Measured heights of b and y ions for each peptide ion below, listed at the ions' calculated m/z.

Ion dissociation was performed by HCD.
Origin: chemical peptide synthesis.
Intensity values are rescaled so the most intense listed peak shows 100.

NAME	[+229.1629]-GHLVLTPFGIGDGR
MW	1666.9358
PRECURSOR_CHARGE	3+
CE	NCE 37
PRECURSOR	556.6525
424.251[100] [b2]
818.416[91] [y8]
537.335[84] [b3]
269.171[57] [b3 2+]
636.403[55] [b4]
232.140[53] [y2]
318.705[52] [b4 2+]
574.294[49] [y6]
721.363[38] [y7]
749.487[19] [b5]
409.711[16] [y8 2+]
404.189[14] [y4]
919.463[14] [y9]
1032.547[12] [y10]
375.247[11] [b5 2+]
212.629[9] [b2 2+]
517.273[7] [y5]
850.535[7] [b6]
175.119[4] [y1]
287.192[4] [b1]
425.771[4] [b6 2+]
347.167[2] [y3]
460.235[2] [y9 2+]
474.297[2] [b7 2+]
1131.616[1] [y11]
//

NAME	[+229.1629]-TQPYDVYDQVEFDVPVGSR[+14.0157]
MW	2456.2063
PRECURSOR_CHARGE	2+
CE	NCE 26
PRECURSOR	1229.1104
628.378[100] [y6]
459.276[64] [b2]
834.419[57] [b5]
1211.578[44] [b8]
529.309[34] [y5]
1246.643[21] [y11]
331.218[16] [b1]
933.488[13] [b6]
1829.843[11] [b13]
890.473[10] [y8]
719.393[8] [b4]
1019.516[8] [y9]
189.135[7] [y1]
1096.551[7] [b7]
1623.801[7] [y14]
1524.733[5] [y13]
1928.911[5] [b14]
333.188[4] [y3]
743.405[4] [y7]
//

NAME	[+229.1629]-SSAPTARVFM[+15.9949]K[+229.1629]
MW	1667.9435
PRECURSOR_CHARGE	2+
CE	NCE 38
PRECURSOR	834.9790
475.271[100] [b3]
404.234[72] [b2]
376.276[57] [y1]
317.202[55] [b1]
450.759[23] [b7 2+]
900.510[14] [b7]
673.372[12] [b5]
744.409[12] [b6]
1194.687[8] [y8]
573.827[7] [b9 2+]
500.293[6] [b8 2+]
647.345[5] [b10 2+]
670.380[5] [y3]
769.448[5] [y4]
1146.647[5] [b9]
572.324[4] [b4]
597.847[4] [y8 2+]
676.882[4] [y10 2+]
999.578[4] [b8]
1293.682[4] [b10]
633.366[3] [y9 2+]
1265.724[3] [y9]
//

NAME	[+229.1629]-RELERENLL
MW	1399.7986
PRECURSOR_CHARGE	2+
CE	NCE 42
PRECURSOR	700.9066
644.373[100] [y5]
578.817[20] [b7 2+]
386.271[17] [b1]
521.796[16] [b6 2+]
757.441[15] [b4]
457.274[14] [b5 2+]
1015.542[14] [y8]
886.499[11] [y7]
635.359[10] [b8 2+]
379.224[9] [b4 2+]
245.186[8] [y2]
515.314[7] [b2]
773.415[7] [y6]
132.102[6] [y1]
628.398[4] [b3]
//

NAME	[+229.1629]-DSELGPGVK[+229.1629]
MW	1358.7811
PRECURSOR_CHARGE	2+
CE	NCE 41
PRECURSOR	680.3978
561.272[100] [b3]
686.440[76] [y5]
376.276[62] [y1]
629.418[62] [y4]
731.377[49] [b5]
345.197[46] [b1]
674.356[44] [b4]
885.452[27] [b7]
432.229[25] [b2]
799.524[22] [y6]
1015.599[18] [y8]
984.520[16] [b8]
475.344[11] [y2]
532.366[7] [y3]
928.567[5] [y7]
828.430[4] [b6]
400.266[1] [y6 2+]
//